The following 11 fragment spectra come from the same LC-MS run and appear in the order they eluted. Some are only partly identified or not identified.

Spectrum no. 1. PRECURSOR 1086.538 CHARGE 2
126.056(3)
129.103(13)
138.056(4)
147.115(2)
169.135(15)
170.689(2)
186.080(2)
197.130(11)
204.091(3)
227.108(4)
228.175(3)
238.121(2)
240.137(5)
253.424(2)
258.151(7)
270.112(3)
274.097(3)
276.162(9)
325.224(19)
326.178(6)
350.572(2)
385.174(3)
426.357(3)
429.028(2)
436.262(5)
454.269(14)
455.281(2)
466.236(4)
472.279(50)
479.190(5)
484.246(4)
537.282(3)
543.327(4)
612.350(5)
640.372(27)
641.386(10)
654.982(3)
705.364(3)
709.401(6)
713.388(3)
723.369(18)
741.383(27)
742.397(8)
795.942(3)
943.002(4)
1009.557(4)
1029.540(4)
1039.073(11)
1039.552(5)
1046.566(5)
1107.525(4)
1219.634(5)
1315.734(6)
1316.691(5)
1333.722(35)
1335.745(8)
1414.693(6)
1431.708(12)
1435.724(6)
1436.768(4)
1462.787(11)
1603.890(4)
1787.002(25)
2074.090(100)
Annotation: 129.103 [y1-18], 147.115 [y1], 169.135 [int PV-28], 197.130 [int PV], 228.175 [int VK], 258.151 [y2-18], 270.112 [b3-18], 276.162 [y2], 325.224 [int PVK], 385.174 [b4], 454.269 [y4-18], 466.236 [b5-18], 472.279 [y4], 484.246 [b5], 543.327 [y5], 612.350 [b6], 640.372 [y6], 709.401 [y7-98], 713.388 [a7], 723.369 [b7-18], 741.383 [b7], 795.942 [y15-98(2+)], 943.002 [y17(2+)], 1009.557 [y10-98], 1107.525 [y10], 1219.634 [b12-18], 1333.722 [y13-98], 1414.693 [y13-17], 1431.708 [y13], 1462.787 [y14-98], 1787.002 [y17-98]
Putative peptide: ASEPVKEPVQTAQS(ph)PAPVEK, 0.90

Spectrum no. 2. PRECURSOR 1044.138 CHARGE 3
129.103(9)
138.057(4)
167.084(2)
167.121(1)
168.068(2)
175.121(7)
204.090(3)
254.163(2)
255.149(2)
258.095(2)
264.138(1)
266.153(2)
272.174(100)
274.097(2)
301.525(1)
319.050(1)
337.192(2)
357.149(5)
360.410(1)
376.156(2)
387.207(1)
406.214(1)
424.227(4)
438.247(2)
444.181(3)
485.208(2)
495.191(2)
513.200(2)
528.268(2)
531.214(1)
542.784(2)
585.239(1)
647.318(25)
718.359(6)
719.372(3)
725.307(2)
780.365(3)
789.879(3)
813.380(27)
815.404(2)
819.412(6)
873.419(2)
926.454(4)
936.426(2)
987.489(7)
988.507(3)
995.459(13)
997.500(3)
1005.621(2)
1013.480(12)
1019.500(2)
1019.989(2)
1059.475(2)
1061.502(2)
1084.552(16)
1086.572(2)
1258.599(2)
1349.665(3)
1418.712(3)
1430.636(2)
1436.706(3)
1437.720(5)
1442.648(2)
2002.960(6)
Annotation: 175.121 [y1], 254.163 [y2-18], 255.149 [y2-17], 258.095 [int PC(cam)], 266.153 [int PPA], 272.174 [y2], 337.192 [int PPAA], 376.156 [int PYD], 387.207 [y3], 444.181 [int PSGDS], 528.268 [b5], 542.784 [y10(2+)], 585.239 [int PC(cam)PTE], 647.318 [y5], 718.359 [y6], 819.412 [y7], 873.419 [y8-17], 926.454 [b9], 987.489 [y9], 995.459 [b10-18], 1013.480 [b10], 1059.475 [y21(2+)], 1084.552 [y10], 1349.665 [b14], 1418.712 [b15-18], 1430.636 [y28(2+)], 1436.706 [b15], 1437.720 [b15 M+1]
Putative peptide: AAKPC(cam)PTEASPPAASPSGDSS(ph)PPATAPYDPR, 0.35; else AAKPC(cam)PTEASPPAASPS(ph)GDSSPPATAPYDPR, 0.30; else AAKPC(cam)PTEASPPAAS(ph)PSGDSSPPATAPYDPR, 0.15; else AAKPC(cam)PTEASPPAASPSGDS(ph)SPPATAPYDPR, 0.10
These differ only in where the modification sits.

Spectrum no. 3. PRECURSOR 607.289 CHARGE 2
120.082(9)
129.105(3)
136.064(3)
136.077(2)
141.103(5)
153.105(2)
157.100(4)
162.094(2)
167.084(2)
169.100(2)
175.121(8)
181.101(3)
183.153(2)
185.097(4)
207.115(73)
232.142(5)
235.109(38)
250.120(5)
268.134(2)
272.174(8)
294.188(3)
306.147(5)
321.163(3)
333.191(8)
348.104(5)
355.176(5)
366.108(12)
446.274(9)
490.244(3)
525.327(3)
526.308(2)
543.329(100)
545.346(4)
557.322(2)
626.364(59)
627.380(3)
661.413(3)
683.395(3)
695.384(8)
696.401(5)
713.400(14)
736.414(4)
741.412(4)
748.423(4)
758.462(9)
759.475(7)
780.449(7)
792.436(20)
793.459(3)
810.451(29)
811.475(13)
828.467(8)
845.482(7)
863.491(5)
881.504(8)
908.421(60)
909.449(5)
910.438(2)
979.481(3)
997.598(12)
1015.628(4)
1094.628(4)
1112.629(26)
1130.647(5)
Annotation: 120.082 [F immonium], 141.103 [int AP-28], 169.100 [int AP], 175.121 [y1], 207.115 [a2], 232.142 [y2], 235.109 [b2], 306.147 [b3], 333.191 [y3], 366.108 [int PST(ph)], 446.274 [y4], 543.329 [y5], 626.364 [y6-98], 713.400 [y7-98], 810.451 [y8-98]
Putative peptide: SFAPST(ph)PLTGR, 0.95

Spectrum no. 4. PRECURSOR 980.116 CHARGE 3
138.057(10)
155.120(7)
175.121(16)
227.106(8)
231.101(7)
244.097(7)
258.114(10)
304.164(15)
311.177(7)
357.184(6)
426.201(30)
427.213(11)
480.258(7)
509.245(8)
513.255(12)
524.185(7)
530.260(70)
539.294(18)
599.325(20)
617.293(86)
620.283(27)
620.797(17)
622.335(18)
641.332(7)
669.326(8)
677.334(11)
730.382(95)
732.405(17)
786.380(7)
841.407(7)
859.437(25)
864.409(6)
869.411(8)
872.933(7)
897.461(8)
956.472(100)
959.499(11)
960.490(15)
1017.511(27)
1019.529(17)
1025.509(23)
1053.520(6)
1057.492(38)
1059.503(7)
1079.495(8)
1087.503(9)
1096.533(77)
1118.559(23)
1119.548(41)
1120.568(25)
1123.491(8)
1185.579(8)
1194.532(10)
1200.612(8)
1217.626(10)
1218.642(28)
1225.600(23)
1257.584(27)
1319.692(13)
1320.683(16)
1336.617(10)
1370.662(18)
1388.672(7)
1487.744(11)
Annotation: 175.121 [y1], 227.106 [int PE], 231.101 [int ET], 304.164 [y2], 357.184 [y6-17(2+)], 513.255 [y9-98(2+)], 530.260 [y4], 617.293 [y5], 677.334 [y12-98(2+)], 730.382 [y6], 786.380 [b8], 841.407 [y7-18], 859.437 [y7], 864.409 [b17-17(2+)], 872.933 [b17(2+)], 956.472 [y8], 1025.509 [y9-98], 1059.503 [a11], 1087.503 [b11], 1096.533 [y10-98], 1123.491 [y9], 1194.532 [y10], 1225.600 [y11-98], 1257.584 [b13-18], 1370.662 [b14-18], 1388.672 [b14], 1487.744 [b15]
Putative peptide: TSEAGPDKETASTLVQEAS(ph)PELSPEER, 0.90

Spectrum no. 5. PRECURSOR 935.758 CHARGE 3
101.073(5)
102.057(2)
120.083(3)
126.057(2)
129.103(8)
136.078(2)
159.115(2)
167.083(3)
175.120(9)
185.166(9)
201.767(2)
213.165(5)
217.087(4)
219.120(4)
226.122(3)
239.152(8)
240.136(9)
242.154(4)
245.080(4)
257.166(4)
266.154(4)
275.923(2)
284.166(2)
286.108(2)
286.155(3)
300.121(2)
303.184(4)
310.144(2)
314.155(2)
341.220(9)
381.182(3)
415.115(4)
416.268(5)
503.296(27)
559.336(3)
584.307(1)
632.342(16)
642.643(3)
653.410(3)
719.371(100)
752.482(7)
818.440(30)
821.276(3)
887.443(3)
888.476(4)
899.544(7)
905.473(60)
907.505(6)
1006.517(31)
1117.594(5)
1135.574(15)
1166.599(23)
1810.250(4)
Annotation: 101.073 [Q immonium], 102.057 [E immonium], 120.083 [F immonium], 175.120 [y1], 185.166 [a2], 213.165 [b2], 245.080 [int DE], 286.155 [y2-17], 303.184 [y2], 341.220 [b3], 416.268 [y3], 503.296 [y4], 632.342 [y5], 653.410 [b6], 719.371 [y6], 752.482 [b7], 818.440 [y7], 899.544 [b8], 905.473 [y8], 1006.517 [y9], 1135.574 [y10]
Putative peptide: VLQKPSVFGSDS(ph)DDDETSVSESLQR, 0.50; else VLQKPSVFGS(ph)DSDDDETSVSESLQR, 0.45
These differ only in where the modification sits.

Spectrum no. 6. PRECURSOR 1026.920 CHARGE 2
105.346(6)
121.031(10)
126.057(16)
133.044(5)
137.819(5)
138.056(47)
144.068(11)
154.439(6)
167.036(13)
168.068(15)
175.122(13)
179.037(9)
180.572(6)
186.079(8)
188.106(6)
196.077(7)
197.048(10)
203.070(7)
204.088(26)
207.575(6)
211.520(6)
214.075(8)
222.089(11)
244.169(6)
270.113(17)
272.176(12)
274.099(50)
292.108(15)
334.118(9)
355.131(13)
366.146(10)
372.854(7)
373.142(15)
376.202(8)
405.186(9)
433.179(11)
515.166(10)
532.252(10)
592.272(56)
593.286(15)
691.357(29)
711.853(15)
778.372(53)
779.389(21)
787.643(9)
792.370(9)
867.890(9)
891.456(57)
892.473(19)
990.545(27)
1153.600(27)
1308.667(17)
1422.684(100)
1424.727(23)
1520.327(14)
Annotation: 133.044 [C(cam) immonium], 175.122 [y1], 203.070 [b2], 373.142 [b4-98], 376.202 [y3], 592.272 [y5], 711.853 [y13(2+)], 778.372 [y7], 891.456 [y8], 990.545 [y9], 1153.600 [y10], 1422.684 [y13]
Putative peptide: DSS(ph)TC(cam)PGDYVLSVSENSR, 0.55; else DSST(ph)C(cam)PGDYVLSVSENSR, 0.25; else DS(ph)STC(cam)PGDYVLSVSENSR, 0.05
These differ only in where the modification sits.

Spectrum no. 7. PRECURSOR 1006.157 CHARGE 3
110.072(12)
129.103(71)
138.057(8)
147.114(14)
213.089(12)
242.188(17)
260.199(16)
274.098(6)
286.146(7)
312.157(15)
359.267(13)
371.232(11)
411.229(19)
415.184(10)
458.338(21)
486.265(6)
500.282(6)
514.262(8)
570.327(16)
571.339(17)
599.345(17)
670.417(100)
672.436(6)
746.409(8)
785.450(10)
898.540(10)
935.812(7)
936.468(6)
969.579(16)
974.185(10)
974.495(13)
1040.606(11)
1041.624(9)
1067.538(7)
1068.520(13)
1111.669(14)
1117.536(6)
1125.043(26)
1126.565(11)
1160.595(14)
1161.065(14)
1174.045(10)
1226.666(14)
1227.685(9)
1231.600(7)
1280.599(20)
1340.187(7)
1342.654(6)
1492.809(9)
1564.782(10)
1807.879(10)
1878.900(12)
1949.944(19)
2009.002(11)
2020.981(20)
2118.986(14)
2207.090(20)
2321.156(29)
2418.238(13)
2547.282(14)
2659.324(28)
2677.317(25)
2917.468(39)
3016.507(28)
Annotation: 110.072 [H immonium], 129.103 [y1-18], 147.114 [y1], 213.089 [int DP], 242.188 [b2], 260.199 [y2], 312.157 [int PDV], 359.267 [y3], 371.232 [b3], 411.229 [int PDVV], 458.338 [y4], 500.282 [b4], 599.345 [b5], 670.417 [y6], 746.409 [y14(2+)], 785.450 [y7], 898.540 [y8], 969.579 [y9], 1040.606 [y10], 1067.538 [b20-98(2+)], 1125.043 [b21-98(2+)], 1126.565 [b10-98], 1160.595 [y22-98(2+)], 1174.045 [b21(2+)], 1226.666 [y12], 1280.599 [b24-98(2+)], 1564.782 [b14-98], 1878.900 [b17-98], 1949.944 [b18-98], 2009.002 [y19], 2020.981 [b19-98], 2207.090 [y21-98], 2659.324 [b25-98], 2677.317 [y25-98]
Putative peptide: IKEEVLS(ph)ESETEAHQDAAALDPDVVIK, 0.70; else IKEEVLSES(ph)ETEAHQDAAALDPDVVIK, 0.20; else IKEEVLSESET(ph)EAHQDAAALDPDVVIK, 0.05
These differ only in where the modification sits.

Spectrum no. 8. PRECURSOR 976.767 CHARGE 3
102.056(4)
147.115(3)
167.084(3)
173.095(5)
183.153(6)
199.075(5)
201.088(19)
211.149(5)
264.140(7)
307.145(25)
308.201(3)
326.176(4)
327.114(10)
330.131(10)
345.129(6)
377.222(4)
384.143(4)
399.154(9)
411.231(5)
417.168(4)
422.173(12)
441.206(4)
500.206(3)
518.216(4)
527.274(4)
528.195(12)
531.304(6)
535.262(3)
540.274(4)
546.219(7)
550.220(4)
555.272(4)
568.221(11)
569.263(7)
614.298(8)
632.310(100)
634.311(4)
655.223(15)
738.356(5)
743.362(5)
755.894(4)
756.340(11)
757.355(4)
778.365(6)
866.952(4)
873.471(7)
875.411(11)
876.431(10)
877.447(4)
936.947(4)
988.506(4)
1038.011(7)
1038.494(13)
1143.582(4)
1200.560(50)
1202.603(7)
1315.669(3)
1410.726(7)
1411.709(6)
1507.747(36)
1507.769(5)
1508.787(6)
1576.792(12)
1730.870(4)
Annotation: 102.056 [E immonium], 147.115 [y1], 173.095 [a2], 201.088 [b2], 307.145 [y2], 308.201 [int PLP], 330.131 [b3], 399.154 [b4-18], 417.168 [b4], 422.173 [y3], 528.195 [b5-18], 535.262 [y4], 569.263 [int PDDLQ], 614.298 [y5-18], 632.310 [y5], 756.340 [b7], 1200.560 [y10], 1507.747 [y13], 1576.792 [y14-98], 1730.870 [y16-98]
Putative peptide: AEESEPLPSC(cam)PGS(ph)PPLPDDLQPLDC(cam)K, 0.85; else AEESEPLPS(ph)C(cam)PGSPPLPDDLQPLDC(cam)K, 0.15
These differ only in where the modification sits.

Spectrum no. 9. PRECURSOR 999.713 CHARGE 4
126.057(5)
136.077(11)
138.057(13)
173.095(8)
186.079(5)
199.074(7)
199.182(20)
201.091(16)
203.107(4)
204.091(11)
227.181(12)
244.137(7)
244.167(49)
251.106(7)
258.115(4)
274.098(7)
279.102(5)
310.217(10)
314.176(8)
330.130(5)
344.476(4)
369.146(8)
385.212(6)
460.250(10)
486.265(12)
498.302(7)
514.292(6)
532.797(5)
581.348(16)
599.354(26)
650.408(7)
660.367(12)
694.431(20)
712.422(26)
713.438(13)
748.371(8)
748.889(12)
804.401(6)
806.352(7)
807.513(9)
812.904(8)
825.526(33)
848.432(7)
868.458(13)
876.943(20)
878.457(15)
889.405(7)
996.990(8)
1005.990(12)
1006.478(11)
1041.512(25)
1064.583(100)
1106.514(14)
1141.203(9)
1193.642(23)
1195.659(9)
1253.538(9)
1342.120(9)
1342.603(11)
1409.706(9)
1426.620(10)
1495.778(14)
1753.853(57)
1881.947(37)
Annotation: 136.077 [Y immonium], 199.182 [a2], 227.181 [b2], 244.167 [y2], 310.217 [b3-18], 314.176 [int AEL], 330.130 [int EEA], 385.212 [int AAEL], 460.250 [y4], 532.797 [y10(2+)], 599.354 [b6], 660.367 [y6], 694.431 [b7-18], 712.422 [b7], 748.371 [y14(2+)], 804.401 [y15-17(2+)], 807.513 [b8-18], 812.904 [y15(2+)], 825.526 [b8], 848.432 [y16(2+)], 868.458 [y8], 876.943 [y17(2+)], 1005.990 [y19(2+)], 1041.512 [y20(2+)], 1064.583 [y10], 1193.642 [y11], 1495.778 [y14]
Putative peptide: LLTAAELLLDY(ph)DTGSEEAEEGAESSQEPVAHTVSEPK, 0.30; else LLTAAELLLDYDTGS(ph)EEAEEGAESSQEPVAHTVSEPK, 0.20; else LLTAAELLLDYDT(ph)GSEEAEEGAESSQEPVAHTVSEPK, 0.10
These differ only in where the modification sits.

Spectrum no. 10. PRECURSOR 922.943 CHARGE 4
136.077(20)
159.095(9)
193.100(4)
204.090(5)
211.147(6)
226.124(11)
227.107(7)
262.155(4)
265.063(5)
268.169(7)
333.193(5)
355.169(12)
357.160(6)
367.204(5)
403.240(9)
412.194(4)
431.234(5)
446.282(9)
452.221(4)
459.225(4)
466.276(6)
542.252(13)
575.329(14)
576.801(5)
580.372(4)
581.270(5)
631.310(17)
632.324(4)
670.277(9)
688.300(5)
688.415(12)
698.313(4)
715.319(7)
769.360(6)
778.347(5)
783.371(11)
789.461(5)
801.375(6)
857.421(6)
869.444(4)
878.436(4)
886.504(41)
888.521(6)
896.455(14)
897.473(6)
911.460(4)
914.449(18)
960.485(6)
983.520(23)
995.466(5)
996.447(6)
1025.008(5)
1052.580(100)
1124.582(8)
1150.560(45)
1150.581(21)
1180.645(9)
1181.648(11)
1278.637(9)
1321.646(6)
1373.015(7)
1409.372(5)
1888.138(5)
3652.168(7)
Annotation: 136.077 [Y immonium], 211.147 [int LP], 227.107 [int EP], 262.155 [y2], 265.063 [int PS(ph)], 268.169 [int PLG], 333.193 [y3], 431.234 [int PLGY], 446.282 [y4], 452.221 [int PEPQ], 575.329 [y5], 631.310 [y12-17(2+)], 670.277 [b7-18], 688.415 [y6], 783.371 [b8-18], 789.461 [y7], 801.375 [b8], 886.504 [y8], 896.455 [b9-18], 914.449 [b9], 1052.580 [y10-98], 1124.582 [b11], 1150.560 [y10], 1180.645 [y12-98], 1181.648 [y12-98 M+1], 1278.637 [y12]
Putative peptide: EGSLGDELLPLGYAEPEPQEGASAGAPS(ph)PTLELASR, 0.90

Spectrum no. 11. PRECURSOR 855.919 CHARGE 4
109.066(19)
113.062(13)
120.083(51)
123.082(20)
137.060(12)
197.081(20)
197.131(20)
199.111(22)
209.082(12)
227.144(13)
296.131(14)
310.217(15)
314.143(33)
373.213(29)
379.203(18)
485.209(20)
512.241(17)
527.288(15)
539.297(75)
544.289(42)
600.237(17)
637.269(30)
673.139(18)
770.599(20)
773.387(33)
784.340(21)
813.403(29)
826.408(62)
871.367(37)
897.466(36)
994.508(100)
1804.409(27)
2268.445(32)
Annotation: 120.083 [F immonium], 310.217 [int PVL], 373.213 [y3], 485.209 [int PNSGE], 512.241 [int PTPTD], 539.297 [y5-98], 637.269 [y5], 773.387 [y7-98], 784.340 [y6], 826.408 [b8], 871.367 [y7], 994.508 [b10]
Putative peptide: ILDPNSGEPAPVLSSPTPTDLSTFLSFPS(ph)PEK, 0.60

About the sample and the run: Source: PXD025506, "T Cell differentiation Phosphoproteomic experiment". In terms of species, the sample is from Mus musculus. Cells lysed in SDS, S-trap digestion with trypsin, C18 desalting, Fe-NTA phosphopeptide enrichment on AssayMAP Bravo; nanoACQUITY C18 100-min gradient, Q Exactive positive mode DDA, PEAKS label-free quantitation. The sample: strain: D10.G4.1 T cell line; material: CD4+ T cells; time: 10 min; medium: RPMI 1640 with 10% fetal bovine serum and IL-2; extract: Fe-NTA phosphopeptide enrichment of tryptic digest. The digestion used trypsin. The measurements were made on Q Exactive HF.